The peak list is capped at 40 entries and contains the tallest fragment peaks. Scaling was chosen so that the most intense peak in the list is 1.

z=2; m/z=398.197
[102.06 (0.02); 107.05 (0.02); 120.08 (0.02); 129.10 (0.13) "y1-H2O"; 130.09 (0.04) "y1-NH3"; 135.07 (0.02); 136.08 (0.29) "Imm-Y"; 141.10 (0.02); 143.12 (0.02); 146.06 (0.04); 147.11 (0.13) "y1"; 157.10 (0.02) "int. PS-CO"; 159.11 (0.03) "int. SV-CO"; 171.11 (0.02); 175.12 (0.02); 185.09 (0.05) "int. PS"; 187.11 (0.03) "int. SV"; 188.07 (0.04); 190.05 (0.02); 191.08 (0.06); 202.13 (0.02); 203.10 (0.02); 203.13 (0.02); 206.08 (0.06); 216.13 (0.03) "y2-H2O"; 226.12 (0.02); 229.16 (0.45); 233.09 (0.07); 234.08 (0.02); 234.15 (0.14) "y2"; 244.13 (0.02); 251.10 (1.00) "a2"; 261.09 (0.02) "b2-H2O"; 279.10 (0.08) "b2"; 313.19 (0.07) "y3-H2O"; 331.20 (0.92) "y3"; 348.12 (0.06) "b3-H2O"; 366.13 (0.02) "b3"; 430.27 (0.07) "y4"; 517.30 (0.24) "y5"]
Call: DYSVPSK (0.99)
Mods: none
Monoisotopic mass: 794.3810 Da
Intensity explained: 77%
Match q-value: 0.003
Protein: UspA domain-containing protein (AXG93_3817s1360, A0A176W1T9)
Residues: 161-167
Species: Marchantia polymorpha
Stretches of unproven order: D1-Y2

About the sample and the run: Sample species: Marchantia polymorpha. Proteolysis: trypsin. Data were collected with HCD fragmentation on Q Exactive.